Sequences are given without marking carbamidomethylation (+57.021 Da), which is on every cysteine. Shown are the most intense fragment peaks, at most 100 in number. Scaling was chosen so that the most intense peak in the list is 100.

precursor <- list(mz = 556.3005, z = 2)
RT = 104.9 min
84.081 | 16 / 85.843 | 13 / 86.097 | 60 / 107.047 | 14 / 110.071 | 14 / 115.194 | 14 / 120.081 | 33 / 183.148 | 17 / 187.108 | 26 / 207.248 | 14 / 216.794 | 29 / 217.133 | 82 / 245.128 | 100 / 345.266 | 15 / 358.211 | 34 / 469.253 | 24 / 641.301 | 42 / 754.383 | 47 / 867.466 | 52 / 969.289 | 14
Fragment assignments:
y8: 867.466
b2: 245.128
b3: 358.211
b7: 754.383
a2: 217.133
immonium K-NH3: 84.081
immonium L/I: 86.097
immonium H: 110.071
ID: IMITASHNPK
Probability correct: 0.55

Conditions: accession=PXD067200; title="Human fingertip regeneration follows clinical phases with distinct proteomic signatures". Source organism: Homo sapiens. Experimental condition: material: wound fluid; clinical group: fingertip amputation wound; treatment: silicone finger cap. Protease used: trypsin. Note that the instrument was Q Exactive HF.